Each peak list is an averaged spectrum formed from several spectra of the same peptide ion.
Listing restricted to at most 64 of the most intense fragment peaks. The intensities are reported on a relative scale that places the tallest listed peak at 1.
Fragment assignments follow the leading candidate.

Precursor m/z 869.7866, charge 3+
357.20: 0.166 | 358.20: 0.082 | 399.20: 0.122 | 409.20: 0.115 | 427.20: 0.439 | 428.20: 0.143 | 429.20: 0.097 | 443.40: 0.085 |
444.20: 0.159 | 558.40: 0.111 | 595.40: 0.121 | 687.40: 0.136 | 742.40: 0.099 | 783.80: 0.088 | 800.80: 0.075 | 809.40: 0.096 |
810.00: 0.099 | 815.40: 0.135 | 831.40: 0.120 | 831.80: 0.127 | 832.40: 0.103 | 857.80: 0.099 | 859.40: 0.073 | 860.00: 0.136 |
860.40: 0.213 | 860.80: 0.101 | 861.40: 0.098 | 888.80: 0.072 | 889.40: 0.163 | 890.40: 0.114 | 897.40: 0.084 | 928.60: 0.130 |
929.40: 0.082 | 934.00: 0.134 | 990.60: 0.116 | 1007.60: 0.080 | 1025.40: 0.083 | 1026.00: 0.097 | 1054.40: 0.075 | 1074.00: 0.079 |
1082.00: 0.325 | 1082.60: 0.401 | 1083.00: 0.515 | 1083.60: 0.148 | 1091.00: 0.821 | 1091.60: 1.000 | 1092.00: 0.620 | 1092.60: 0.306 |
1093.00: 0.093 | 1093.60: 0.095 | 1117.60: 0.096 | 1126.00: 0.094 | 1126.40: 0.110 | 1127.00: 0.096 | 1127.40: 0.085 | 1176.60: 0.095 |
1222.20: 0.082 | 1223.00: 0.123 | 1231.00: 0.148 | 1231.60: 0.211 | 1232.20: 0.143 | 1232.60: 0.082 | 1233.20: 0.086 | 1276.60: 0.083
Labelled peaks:
ion	m/z
y3+	357.20
b6-H2O+	409.20
b6+	427.20
b6+ 13C	428.20
y4+	444.20
y6+	558.40
y7+	687.40
b9+	742.40
b17++	783.80
y16++	809.40
y8+	815.40
b18-H2O++	831.40
y17++	860.40
b10+	889.40
b10+ 13C	890.40
b19++	897.40
y9+	928.60
y9+ 13C	929.40
b11+	990.60
b21++	1026.00
b22++	1054.40
b23++	1083.00
y21++	1091.00
b24++	1126.00
y23++	1176.60
b26-H2O++	1222.20
Match: AGGAGIPAFFTPTGYGTLIQEGGSPIK 90%
Molecular formula: C120H183N29O36; Explained intensity: 42%; Backbone bonds with an ion: 13 of 26

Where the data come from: Source species: Danio rerio. Fragment ions were generated by CID. Fragment tolerance: 0.5 m/z.